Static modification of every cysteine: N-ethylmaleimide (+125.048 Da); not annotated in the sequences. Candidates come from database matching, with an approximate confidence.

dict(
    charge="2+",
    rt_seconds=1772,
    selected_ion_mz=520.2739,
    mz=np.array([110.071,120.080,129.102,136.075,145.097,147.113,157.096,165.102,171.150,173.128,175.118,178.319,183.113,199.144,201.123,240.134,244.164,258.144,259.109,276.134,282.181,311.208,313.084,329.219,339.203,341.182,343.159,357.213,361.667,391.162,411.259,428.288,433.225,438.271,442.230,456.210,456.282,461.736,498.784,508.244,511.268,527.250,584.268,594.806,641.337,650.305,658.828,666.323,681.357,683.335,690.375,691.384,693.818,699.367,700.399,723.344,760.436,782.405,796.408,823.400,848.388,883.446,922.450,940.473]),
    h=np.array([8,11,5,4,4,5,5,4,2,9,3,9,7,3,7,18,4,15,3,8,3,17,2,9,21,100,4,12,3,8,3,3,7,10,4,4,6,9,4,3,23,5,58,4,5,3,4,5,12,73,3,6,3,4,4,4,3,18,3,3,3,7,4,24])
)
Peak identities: 341.182 y3; 683.335 y7; 584.268 y6; 940.473 y10; 511.268 precursor-H2O++; 339.203 b4-H2O; 240.134 b3-H2O; 782.405 y8; 258.144 b3; 357.213 b4; 681.357 b8-H2O; 438.271 b5-H2O; 329.219 a4; 173.128 int. TV-CO; 461.736 y10-H2O++; 433.225 y9-H2O++; 883.446 y9; 201.123 int. TV; 183.113 int. TV-H2O; 456.282 b5; 129.102 a2; 157.096 b2; 147.113 y1; 527.250 y5; 699.367 b8; 456.210 y4; 343.159 int. VGAD; 442.230 y9++; 428.288 a5; 199.144 int. VV; 171.150 int. VV-CO
Best candidate: VGTVVGADPN[-17.0265]K
Chance of being right: 75%
Observed mass: 1038.533 Da

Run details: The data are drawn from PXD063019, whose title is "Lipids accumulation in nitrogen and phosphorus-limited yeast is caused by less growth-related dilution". Organisms in this study: Yarrowia lipolytica and Rhodotorula toruloides. The sample: strain: IFO0880; material: cells; method: label-free data-dependent acquisition, Orbitrap Fusion Lumos. Proteolytic enzyme: trypsin. The technique used to fragment the peptides was HCD.